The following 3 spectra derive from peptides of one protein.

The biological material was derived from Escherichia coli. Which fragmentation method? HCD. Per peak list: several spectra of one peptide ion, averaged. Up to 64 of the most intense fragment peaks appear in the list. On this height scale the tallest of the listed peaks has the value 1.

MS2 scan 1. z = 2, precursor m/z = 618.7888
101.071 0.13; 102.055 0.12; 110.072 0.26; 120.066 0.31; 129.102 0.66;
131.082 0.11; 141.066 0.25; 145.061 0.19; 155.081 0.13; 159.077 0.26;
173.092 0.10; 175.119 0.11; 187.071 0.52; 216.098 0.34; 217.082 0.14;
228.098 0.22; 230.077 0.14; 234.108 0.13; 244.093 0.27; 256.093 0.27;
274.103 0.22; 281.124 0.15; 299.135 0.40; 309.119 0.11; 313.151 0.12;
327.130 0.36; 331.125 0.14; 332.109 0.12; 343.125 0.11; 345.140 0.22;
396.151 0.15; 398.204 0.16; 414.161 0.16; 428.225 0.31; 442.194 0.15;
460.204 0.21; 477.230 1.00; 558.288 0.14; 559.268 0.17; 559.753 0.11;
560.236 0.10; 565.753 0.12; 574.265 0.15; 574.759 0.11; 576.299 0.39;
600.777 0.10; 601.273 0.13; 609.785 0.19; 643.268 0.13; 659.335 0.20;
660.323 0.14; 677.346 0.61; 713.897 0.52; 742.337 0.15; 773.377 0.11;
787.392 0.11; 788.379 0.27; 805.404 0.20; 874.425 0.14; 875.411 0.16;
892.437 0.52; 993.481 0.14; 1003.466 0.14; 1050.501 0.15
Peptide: AN(+0.98)GTSQTVKDNT [0.99]
Peak identities: immonium Q = 101.071; y1-H2O = 102.055; y1 = 120.066; a2 = 159.077; b2 = 187.071; a3 = 216.098; y2-NH3 = 217.082; internal DN = 230.077; y2 = 234.108; b3 = 244.093; internal N(+0.98)GT-H2O = 256.093; internal N(+0.98)GT = 274.103; b4-H2O = 327.130; y3-H2O = 331.125; y3-NH3 = 332.109; b4 = 345.140; b5-H2O = 414.161; y4-NH3 = 460.204; y4 = 477.230; y5-H2O = 558.288; b6 = 560.236; y11-H2O^2 = 574.265; y11-NH3^2 = 574.759; y5 = 576.299; precursor-H2O^2 = 609.785; b7-H2O = 643.268; y6-H2O = 659.335; y6-NH3 = 660.323; y6 = 677.346; b8-H2O = 742.337; y7-H2O = 787.392; y7-NH3 = 788.379; y7 = 805.404; y8-H2O = 874.425; y8-NH3 = 875.411; y8 = 892.437; y9 = 993.481; b10 = 1003.466; y10 = 1050.501

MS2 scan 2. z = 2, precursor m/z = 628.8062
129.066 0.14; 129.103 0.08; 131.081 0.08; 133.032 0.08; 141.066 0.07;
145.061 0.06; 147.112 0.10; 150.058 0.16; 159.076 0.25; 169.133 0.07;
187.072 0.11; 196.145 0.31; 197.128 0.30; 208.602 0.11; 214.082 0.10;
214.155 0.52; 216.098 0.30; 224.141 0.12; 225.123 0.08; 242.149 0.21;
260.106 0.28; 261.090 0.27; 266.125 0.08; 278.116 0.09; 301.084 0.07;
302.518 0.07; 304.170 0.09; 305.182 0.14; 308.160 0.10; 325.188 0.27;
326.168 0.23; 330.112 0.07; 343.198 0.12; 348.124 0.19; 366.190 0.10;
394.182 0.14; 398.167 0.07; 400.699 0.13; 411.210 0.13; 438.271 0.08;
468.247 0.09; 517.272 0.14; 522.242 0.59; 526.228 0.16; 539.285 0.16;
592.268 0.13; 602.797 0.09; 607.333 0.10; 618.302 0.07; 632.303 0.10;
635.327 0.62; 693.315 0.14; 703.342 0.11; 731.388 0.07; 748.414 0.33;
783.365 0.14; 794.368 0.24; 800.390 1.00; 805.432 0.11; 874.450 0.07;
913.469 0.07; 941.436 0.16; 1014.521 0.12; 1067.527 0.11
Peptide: AANHQIIGSSQM [0.99]
Peak identities: y1 = 150.058; y2-H2O = 260.106; y2-NH3 = 261.090; y2 = 278.116; y3-NH3 = 348.124; a4 = 366.190; b4 = 394.182; b5 = 522.242; a6 = 607.333; b6-NH3 = 618.302; b6 = 635.327; b7-NH3 = 731.388; b7 = 748.414; b8 = 805.432; b9-H2O = 874.450

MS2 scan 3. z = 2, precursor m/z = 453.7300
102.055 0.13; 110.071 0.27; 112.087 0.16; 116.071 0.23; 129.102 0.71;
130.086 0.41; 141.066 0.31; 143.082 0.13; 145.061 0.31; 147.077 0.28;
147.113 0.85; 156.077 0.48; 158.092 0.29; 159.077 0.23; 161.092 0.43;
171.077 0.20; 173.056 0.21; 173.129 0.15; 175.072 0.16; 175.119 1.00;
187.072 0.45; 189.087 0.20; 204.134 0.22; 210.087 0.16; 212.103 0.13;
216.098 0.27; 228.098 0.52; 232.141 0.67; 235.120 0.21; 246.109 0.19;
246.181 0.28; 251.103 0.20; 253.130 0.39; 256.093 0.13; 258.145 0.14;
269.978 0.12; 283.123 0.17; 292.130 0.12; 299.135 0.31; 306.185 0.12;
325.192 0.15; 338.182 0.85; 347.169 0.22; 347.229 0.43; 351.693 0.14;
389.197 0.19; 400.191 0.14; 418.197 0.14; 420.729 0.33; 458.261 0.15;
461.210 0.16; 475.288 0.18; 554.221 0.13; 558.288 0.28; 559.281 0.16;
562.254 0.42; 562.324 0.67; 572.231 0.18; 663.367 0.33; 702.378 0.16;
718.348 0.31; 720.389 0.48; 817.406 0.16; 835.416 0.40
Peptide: AN(+0.98)GTSQTVK [0.99]
Peak identities: y1-H2O = 129.102; y1-NH3 = 130.086; y1 = 147.113; a2 = 159.077; b2 = 187.072; a3 = 216.098; internal GTS-H2O = 228.098; internal GTS = 246.109; y2 = 246.181; y3 = 347.229; y7-H2O^2 = 351.693; internal TSQT = 418.197; y4-NH3 = 458.261; y4 = 475.288; y5 = 562.324; y6 = 663.367; y7-H2O = 702.378; y7 = 720.389; y8-H2O = 817.406; y8 = 835.416

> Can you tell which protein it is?
UPF0339 protein YegP (yegP, P76402).

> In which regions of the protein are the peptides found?
AANHQIIGSSQM (72-83), ANGTSQTVK (99-107), ANGTSQTVKDNT (99-110).

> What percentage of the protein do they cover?
24 of 110 residues covered (22%).